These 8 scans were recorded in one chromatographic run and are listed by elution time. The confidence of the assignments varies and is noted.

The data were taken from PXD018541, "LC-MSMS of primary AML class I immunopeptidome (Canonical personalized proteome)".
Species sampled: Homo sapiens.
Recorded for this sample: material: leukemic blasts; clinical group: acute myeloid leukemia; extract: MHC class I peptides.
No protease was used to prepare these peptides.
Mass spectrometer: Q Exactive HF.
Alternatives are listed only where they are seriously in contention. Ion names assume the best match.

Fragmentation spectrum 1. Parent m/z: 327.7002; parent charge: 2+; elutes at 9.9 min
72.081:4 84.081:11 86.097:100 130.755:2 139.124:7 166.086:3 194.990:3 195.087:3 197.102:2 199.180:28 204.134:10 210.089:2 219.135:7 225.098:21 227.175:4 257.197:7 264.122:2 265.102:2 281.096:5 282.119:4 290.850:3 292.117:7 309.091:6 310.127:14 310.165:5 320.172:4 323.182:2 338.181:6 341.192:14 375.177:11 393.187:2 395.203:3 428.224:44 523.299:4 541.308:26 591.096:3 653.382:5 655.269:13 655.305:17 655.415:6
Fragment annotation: 428.224 (y6) | 541.308 (y7) | 227.175 (b2) | 199.180 (a2) | 86.097 (imm. L/I)
Candidate peptides:
* LLGGAGPA-(amid) - 0.75

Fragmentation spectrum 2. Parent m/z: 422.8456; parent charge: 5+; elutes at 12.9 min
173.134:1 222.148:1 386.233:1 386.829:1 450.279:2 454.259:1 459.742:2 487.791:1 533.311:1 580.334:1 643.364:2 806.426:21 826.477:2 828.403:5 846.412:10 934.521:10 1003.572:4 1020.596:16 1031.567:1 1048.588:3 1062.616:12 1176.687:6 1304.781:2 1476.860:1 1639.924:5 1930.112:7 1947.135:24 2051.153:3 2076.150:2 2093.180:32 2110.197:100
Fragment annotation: 806.426 (y6) | 934.521 (y7) | 1062.616 (y8) | 1639.924 (y13) | 1048.588 (b8) | 1176.687 (b9) | 1304.781 (b10) | 454.259 (b3-NH3) | 459.742 (b7-NH3(2+)) | 1031.567 (b8-NH3) | 580.334 (b9-NH3(2+)) | 1020.596 (a8) | 2110.197 (prec)
Candidate peptides:
* RKWHRNGIKKPRSQRY - 0.90
Share of listed intensity explained: 64% | Order taken from the database: R1-W3, H4-I8, P11-Y16

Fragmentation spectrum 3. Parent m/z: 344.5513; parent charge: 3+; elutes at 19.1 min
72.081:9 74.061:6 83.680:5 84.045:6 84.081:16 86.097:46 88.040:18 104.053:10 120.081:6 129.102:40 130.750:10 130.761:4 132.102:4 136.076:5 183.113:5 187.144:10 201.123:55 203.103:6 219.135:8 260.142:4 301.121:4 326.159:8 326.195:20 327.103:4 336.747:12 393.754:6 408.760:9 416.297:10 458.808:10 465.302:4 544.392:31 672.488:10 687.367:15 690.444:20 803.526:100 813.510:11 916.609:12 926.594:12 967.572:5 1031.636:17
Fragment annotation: 132.102 (y1) | 416.297 (y3) | 544.392 (y4) | 672.488 (y5) | 336.747 (y5(2+)) | 803.526 (y6) | 916.609 (y7) | 458.808 (y7(2+)) | 393.754 (y6-NH3(2+)) | 88.040 (a1) | 201.123 (a2) | 1031.636 (prec) | 260.142 (int(MK)) | 84.081 (imm. K-NH3) | 86.097 (imm. L/I) | 104.053 (imm. M)
Candidate peptides:
* DLMKKKRI - 0.99
Share of listed intensity explained: 61% | Order taken from the database: K6-R7

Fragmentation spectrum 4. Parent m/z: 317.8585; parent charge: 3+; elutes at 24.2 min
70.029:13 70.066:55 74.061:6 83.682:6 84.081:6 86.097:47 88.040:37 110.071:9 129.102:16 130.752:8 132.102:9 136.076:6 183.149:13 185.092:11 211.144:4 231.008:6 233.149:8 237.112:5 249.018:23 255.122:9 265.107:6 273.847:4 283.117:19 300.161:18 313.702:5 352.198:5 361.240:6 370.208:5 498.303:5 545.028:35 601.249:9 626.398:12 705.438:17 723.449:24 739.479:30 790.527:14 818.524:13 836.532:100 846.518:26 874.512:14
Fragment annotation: 132.102 (y1) | 233.149 (y2) | 370.208 (y3) | 498.303 (y4) | 626.398 (y5) | 313.702 (y5(2+)) | 739.479 (y6) | 836.532 (y7) | 352.198 (y3-H2O) | 361.240 (y6-H2O(2+)) | 818.524 (y7-H2O) | 88.040 (a1) | 185.092 (a2) | 183.149 (int(PL-CO)) | 211.144 (int(PL)) | 705.438 (int(PLKKHT)) | 70.066 (imm. P) | 74.061 (imm. T) | 84.081 (imm. K-NH3) | 86.097 (imm. L/I) | 110.071 (imm. H)
Candidate peptides:
* DPLKKHTL - 0.99
Share of listed intensity explained: 61% | Order taken from the database: none

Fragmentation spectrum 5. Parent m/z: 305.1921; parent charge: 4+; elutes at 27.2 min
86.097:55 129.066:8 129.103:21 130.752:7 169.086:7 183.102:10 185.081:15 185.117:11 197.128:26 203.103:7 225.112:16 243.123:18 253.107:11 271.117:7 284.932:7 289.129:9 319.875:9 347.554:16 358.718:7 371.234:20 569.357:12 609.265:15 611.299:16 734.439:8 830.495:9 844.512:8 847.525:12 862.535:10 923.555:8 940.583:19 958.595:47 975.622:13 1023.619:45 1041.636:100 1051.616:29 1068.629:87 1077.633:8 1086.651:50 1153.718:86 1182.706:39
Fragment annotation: 847.525 (y6) | 975.622 (y7) | 371.234 (b3) | 958.595 (b7) | 1086.651 (b8) | 830.495 (y6-NH3) | 940.583 (b7-H2O) | 86.097 (imm. L/I)
Candidate peptides:
* EIKKRFRQL - 0.95
Share of listed intensity explained: 25% | Order taken from the database: E1-I2, K4-R7

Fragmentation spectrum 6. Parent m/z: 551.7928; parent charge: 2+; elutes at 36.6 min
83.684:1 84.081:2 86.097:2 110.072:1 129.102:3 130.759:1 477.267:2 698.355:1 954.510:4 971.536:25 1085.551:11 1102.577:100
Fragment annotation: 698.355 (b6) | 477.267 (b8(2+)) | 1102.577 (prec)
Candidate peptides:
* REAQVNVRM - 0.90
Share of listed intensity explained: 67% | Order taken from the database: R1-N6, V7-R8

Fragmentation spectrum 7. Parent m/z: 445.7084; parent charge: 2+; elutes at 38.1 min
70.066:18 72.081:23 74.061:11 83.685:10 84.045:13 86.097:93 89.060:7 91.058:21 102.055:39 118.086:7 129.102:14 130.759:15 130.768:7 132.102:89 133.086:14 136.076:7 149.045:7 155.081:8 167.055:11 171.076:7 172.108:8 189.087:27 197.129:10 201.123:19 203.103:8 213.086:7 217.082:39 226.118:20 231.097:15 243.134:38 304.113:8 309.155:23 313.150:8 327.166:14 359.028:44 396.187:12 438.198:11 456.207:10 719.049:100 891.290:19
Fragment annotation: 132.102 (y1) | 217.082 (b2) | 304.113 (b3) | 243.134 (y2-H2O) | 189.087 (a2) | 226.118 (int(PGA)) | 313.150 (int(SPGA)) | 327.166 (int(PGAT)) | 456.207 (int(PGATE)) | 70.066 (imm. P) | 74.061 (imm. T) | 84.045 (imm. E-H2O) | 86.097 (imm. L/I) | 102.055 (imm. E)
Candidate peptides:
* SESPGATEL - 0.90
Share of listed intensity explained: 49% | Order taken from the database: S1-E2, P4-E8

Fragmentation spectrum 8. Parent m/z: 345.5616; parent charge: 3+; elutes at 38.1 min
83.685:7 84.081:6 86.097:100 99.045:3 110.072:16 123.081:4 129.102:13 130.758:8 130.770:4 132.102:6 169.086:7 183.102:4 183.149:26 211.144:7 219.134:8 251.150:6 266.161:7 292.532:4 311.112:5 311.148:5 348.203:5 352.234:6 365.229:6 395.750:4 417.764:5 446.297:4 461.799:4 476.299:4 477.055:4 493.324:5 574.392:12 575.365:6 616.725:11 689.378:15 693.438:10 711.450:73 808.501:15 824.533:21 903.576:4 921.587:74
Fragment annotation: 132.102 (y1) | 219.134 (y2) | 446.297 (y4) | 574.392 (y5) | 711.450 (y6) | 824.533 (y7) | 921.587 (y8) | 211.144 (b2) | 903.576 (b8) | 693.438 (y6-H2O) | 183.149 (a2) | 251.150 (int(LH)) | 266.161 (int(HK)) | 348.203 (int(PLH)) | 365.229 (int(HKV)) | 476.299 (int(PLHK)) | 493.324 (int(HKVK)) | 575.365 (int(PLHKV)) | 84.081 (imm. K-NH3) | 86.097 (imm. L/I) | 110.072 (imm. H)
Candidate peptides:
* LPLHKVKSL - 0.99
Share of listed intensity explained: 76% | Order taken from the database: V6-K7